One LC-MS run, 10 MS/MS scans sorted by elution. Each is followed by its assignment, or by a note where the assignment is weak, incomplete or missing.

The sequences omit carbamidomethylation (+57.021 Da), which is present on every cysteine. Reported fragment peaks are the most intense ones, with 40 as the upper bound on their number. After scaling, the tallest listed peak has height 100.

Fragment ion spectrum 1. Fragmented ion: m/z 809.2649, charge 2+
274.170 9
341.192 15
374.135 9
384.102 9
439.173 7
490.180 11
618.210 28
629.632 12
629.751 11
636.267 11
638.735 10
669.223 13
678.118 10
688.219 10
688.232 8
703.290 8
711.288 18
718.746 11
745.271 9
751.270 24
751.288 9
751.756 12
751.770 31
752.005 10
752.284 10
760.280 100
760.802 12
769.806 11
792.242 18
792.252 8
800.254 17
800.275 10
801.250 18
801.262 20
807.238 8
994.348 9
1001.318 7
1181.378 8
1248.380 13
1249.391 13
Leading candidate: NEEDEGHS[Phospho]NSS[Phospho]PR
Conf.: 0.50
Also possible: NEEDEGHSNS[Phospho]S[Phospho]PR, 0.45
Positional isomers that this scan does not fully resolve.
Interpreted peaks under the best match:
y3 439.17
y6 807.24
y8 1001.32
y3-H3PO4 341.19
y11-H3PO4(2+) 638.74
b9-H3PO4 994.35
b11-H3PO4 1248.38
prec-H3PO4(2+) 760.28
prec-H2O(2+) 800.25
b11-H3PO4 M+1 1249.39

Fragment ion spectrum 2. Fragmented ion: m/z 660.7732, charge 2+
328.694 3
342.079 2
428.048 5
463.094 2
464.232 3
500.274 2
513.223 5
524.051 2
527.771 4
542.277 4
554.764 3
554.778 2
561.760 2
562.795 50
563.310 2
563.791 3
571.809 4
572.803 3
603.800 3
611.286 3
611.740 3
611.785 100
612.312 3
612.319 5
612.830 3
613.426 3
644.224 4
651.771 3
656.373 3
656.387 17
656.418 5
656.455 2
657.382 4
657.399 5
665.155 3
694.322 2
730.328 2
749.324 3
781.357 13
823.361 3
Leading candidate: S[Phospho]KS[Phospho]SDPDLRR
Conf.: 0.50
Also possible: S[Phospho]KSS[Phospho]DPDLRR, 0.40
Positional isomers that this scan does not fully resolve.
Interpreted peaks under the best match:
y5 656.39
y5(2+) 328.69
y8(2+) 513.22
b3 463.09
b5 665.16
y8-H3PO4(2+) 464.23
prec-H3PO4(2+) 611.79

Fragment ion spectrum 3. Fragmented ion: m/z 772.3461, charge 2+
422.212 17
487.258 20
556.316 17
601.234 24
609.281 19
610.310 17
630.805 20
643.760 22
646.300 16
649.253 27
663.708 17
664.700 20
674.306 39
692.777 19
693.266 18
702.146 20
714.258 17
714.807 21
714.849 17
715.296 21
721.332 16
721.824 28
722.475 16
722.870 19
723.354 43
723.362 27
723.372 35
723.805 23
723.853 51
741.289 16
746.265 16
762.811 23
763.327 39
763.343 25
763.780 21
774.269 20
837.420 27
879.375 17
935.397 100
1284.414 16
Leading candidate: TSEYKPPSS[Phospho]PSQR
Conf.: 0.65
Also possible: TSEYKPPS[Phospho]SPSQR, 0.20
Positional isomers that this scan does not fully resolve.
Interpreted peaks under the best match:
y4 487.26
y6 741.29
y8 935.40
y12(2+) 721.82
b5 609.28
y8-H3PO4 837.42
prec-H3PO4(2+) 723.35
prec-H2O(2+) 763.34

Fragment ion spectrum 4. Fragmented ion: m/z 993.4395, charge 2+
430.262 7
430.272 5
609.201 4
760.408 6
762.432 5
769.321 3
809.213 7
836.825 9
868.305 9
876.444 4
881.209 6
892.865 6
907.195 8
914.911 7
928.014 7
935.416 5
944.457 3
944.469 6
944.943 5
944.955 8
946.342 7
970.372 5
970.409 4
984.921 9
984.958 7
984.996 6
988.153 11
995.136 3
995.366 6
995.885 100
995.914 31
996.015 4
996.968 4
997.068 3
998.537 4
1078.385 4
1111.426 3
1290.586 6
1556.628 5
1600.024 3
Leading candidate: ASPSCSS[Phospho]PTRDSSGVPVSK
Conf.: 0.20
Also possible: AS[Phospho]PSCSSPTRDSSGVPVSK, 0.15; ASPSCS[Phospho]SPTRDSSGVPVSK, 0.10; ASPS[Phospho]CSSPTRDSSGVPVSK, 0.05
Positional isomers that this scan does not fully resolve.
Interpreted peaks under the best match:
y4 430.26
y8 760.41
b10 1111.43
b15 1556.63
prec-H3PO4(2+) 944.46
prec-NH3(2+) 984.92

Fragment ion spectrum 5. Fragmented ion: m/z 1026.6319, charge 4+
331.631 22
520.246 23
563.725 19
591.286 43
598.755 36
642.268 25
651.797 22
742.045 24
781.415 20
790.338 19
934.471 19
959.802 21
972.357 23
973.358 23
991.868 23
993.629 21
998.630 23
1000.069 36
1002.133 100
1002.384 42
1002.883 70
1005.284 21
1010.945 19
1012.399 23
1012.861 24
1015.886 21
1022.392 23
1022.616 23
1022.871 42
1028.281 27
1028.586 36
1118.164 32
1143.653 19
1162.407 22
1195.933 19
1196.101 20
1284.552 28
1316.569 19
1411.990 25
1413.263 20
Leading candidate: HNSDAHSTTSSASPAQS[Phospho]PCYSNQSDDGSDT[Phospho]EMASGSNR
Conf.: 0.35
Also possible: HNSDAHSTTSSASPAQS[Phospho]PCYSNQSDDGS[Phospho]DTEMASGSNR, 0.05
Positional isomers that this scan does not fully resolve.
Interpreted peaks under the best match:
y5 520.25
y6 591.29
b6(2+) 331.63
b12(2+) 598.76
b13(2+) 642.27
b16(2+) 790.34
b19(2+) 1002.38
prec-H3PO4(4+) 1002.13
prec-NH3(4+) 1022.39
b19(2+) M+1 1002.88

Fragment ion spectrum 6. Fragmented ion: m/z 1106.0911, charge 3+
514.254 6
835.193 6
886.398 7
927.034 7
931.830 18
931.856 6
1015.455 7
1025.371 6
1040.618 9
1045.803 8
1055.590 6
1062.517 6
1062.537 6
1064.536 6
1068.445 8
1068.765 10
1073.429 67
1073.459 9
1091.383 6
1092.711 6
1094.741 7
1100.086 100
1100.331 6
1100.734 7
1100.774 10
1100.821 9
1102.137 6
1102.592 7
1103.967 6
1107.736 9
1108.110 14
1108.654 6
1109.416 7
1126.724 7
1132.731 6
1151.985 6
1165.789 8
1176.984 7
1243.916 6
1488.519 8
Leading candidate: ELVGDTGSQEGDHEPS[Phospho]GS[Phospho]ETEEDTSSSPHR
Conf.: 0.10
Also possible: ELVGDTGSQEGDHEPSGS[Phospho]ET[Phospho]EEDTSSSPHR, 0.05; ELVGDTGSQEGDHEPS[Phospho]GSET[Phospho]EEDTSSSPHR, 0.05; ELVGDTGSQEGDHEPSGS[Phospho]ETEEDTSSS[Phospho]PHR, 0.05
Positional isomers that this scan does not fully resolve.
Interpreted peaks under the best match:
y8 886.40
y9 1015.46
y16(2+) 931.83
b5 514.25
b11 1073.46
prec-H3PO4(3+) 1073.43
prec-H2O(3+) 1100.09

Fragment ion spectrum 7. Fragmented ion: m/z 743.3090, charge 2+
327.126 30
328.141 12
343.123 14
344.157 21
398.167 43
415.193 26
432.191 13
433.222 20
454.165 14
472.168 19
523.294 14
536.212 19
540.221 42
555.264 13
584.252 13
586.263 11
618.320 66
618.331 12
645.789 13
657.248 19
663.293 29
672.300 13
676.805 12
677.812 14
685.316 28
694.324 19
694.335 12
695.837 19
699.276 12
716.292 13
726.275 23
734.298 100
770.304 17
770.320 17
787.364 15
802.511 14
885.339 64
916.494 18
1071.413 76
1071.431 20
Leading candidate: QNTAWDTETS[Phospho]PR
Conf.: 0.70
Also possible: QNTAWDTET[Phospho]SPR, 0.15
Positional isomers that this scan does not fully resolve.
Interpreted peaks under the best match:
y4 540.22
y6 770.30
y7 885.34
y8 1071.41
y8(2+) 536.21
b3 344.16
b4 415.19
b6 716.29
y7-H3PO4 787.36
b3-NH3 327.13
b4-NH3 398.17
b5-NH3 584.25
b6-NH3 699.28
prec-H3PO4(2+) 694.32
prec-H2O(2+) 734.30

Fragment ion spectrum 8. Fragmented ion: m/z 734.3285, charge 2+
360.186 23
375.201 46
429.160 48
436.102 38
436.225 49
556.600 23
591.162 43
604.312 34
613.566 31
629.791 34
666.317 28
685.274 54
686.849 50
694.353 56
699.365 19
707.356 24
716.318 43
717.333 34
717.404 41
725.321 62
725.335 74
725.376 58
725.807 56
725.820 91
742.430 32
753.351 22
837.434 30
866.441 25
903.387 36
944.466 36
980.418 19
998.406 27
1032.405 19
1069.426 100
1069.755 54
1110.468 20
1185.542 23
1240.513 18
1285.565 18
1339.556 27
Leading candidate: KTEY[Phospho]ISTEFNR
Conf.: 0.95
Interpreted peaks:
y3 436.23
y5 666.32
y6 753.35
y7 866.44
y10 1339.56
b7 903.39
prec-H2O(2+) 725.32
prec-NH3(2+) 725.82

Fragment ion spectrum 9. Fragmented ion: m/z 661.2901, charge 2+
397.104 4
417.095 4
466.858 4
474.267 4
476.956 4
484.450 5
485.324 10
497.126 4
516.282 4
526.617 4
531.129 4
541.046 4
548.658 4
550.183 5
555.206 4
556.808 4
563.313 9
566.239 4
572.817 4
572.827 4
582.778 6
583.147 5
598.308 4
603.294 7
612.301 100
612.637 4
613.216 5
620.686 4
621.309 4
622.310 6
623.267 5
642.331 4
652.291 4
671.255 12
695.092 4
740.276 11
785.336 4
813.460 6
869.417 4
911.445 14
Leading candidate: SRS[Phospho]PYS[Phospho]PVLR
Conf.: 0.70
Also possible: S[Phospho]RSPYS[Phospho]PVLR, 0.15
Positional isomers that this scan does not fully resolve.
Interpreted peaks under the best match:
y7 911.45
b5 671.26
y7-H3PO4 813.46
b6-H3PO4 740.28
prec-H3PO4(2+) 612.30
prec-H2O(2+) 652.29

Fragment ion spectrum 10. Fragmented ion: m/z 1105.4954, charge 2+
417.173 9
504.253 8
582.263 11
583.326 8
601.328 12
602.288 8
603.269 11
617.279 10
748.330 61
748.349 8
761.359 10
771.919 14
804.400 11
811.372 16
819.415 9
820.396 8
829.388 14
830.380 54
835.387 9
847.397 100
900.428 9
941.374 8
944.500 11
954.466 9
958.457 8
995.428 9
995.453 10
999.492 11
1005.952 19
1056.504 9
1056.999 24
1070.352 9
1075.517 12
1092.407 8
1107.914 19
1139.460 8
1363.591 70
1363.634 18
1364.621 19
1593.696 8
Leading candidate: NSSQSLMVPQSGS[Phospho]PEPESIR
Conf.: 0.80
Also possible: NSSQSLMVPQS[Phospho]GSPEPESIR, 0.10
Positional isomers that this scan does not fully resolve.
Interpreted peaks under the best match:
y5 601.33
y12 1363.59
y14 1593.70
b4 417.17
b6 617.28
b7 748.33
b8 847.40
y5-H2O 583.33
y19-H3PO4(2+) 999.49
b8-H2O 829.39
b8-NH3 830.38
prec-H3PO4(2+) 1056.50

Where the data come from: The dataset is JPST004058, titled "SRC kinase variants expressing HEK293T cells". The sample originates from Homo sapiens. Conditions of this sample: strain: HEK293T; material: cell lysate; extract: TiO2 phosphopeptide enrichment. Digestion enzyme: trypsin.